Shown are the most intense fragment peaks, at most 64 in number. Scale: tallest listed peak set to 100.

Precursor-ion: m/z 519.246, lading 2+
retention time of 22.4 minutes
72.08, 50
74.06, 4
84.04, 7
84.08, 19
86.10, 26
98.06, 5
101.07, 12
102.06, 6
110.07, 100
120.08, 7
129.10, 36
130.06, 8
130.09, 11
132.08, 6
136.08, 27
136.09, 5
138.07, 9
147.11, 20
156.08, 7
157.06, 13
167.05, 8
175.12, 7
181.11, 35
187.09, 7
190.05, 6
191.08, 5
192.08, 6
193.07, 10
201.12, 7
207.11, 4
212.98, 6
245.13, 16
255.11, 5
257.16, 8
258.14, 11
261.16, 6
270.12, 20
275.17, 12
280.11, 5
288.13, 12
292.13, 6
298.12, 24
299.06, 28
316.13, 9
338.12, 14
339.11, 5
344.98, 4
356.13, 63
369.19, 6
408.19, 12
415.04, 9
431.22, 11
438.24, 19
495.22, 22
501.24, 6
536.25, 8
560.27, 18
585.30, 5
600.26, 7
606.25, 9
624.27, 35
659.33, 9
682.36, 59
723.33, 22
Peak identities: y1 +K = 147.11 | y2 +Q = 275.17 | y3 +Y = 438.24 | y4 +F = 585.30 | y5 +P = 682.36 | b2 +HW[+31.9898] = 356.13 | y1-18 = 129.10 | y1-17 = 130.09 | y2-18 = 257.16 | y2-17 = 258.14 | b2-18 = 338.12 | int PFY = 408.19 | int PFYQ = 536.25 | immonium Q-17 = 84.04 | immonium K-17 = 84.08 | immonium Q = 101.07 | immonium H = 110.07 | immonium F = 120.08 | immonium Y = 136.08
Putative peptide: HW[+31.9898]PFYQK [90%]
Chemical formula: C51H64N12O12
Theoretical neutral mass: 1036.4767 Da
Explained intensity: 46%
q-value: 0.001
Stretches of unproven order: H1-W2

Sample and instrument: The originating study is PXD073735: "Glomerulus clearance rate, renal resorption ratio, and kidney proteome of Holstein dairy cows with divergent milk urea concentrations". Derived from Bos taurus. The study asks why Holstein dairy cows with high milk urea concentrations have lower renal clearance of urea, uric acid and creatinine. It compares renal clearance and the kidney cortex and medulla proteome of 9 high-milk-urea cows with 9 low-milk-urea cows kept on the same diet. The enzyme used for digestion was trypsin. MS instrument: Q Exactive HF.